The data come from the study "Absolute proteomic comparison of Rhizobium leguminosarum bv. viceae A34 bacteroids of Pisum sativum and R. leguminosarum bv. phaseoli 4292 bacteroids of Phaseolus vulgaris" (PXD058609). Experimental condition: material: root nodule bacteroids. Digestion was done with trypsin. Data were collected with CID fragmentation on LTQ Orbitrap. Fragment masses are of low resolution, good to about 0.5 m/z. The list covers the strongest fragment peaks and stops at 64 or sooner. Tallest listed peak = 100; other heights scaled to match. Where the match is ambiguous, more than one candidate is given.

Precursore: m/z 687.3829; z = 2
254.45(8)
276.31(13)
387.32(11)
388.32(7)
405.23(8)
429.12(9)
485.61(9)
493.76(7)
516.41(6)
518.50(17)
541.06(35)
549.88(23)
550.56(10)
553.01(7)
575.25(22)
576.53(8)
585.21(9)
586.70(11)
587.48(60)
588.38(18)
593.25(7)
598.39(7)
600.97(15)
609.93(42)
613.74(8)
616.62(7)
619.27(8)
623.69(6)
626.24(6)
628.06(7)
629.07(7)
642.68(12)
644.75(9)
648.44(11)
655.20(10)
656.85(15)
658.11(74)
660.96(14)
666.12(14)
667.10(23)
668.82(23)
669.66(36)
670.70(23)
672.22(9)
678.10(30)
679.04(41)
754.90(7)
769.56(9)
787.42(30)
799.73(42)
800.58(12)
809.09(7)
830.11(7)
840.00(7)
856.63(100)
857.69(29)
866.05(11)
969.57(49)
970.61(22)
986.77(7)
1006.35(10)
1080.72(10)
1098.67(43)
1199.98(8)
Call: FKELGPDAKGGVR
Probability: 0.99
Formula: C61H100N18O18
Calculated mass: 1372.7463 Da
Mass error: +3.6 ppm
Intensity explained: 50%
Bond coverage: 7 of 12
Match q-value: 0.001
From protein: Succinate--CoA ligase [ADP-forming] subunit beta (sucC, A0A179BZJ7)
Protein positions: 59-71
Observed mass: 1372.751 Da
Annotation: b2 at 276.31, b3-H2O at 387.32, b3 at 405.23, y9++ at 429.12, y10++ at 485.61, y5 at 516.41, b4 at 518.50, y11-H2O++ at 541.06, y11++ at 549.88, b5 at 575.25, y6 at 587.48, y6 isotope at 588.38, b7-H2O at 769.56, b7 at 787.42, y8 at 799.73, y8 isotope at 800.58, y9 at 856.63, y9 isotope at 857.69, y10 at 969.57, y10 isotope at 970.61, b9 at 986.77, y11-H2O at 1080.72, y11 at 1098.67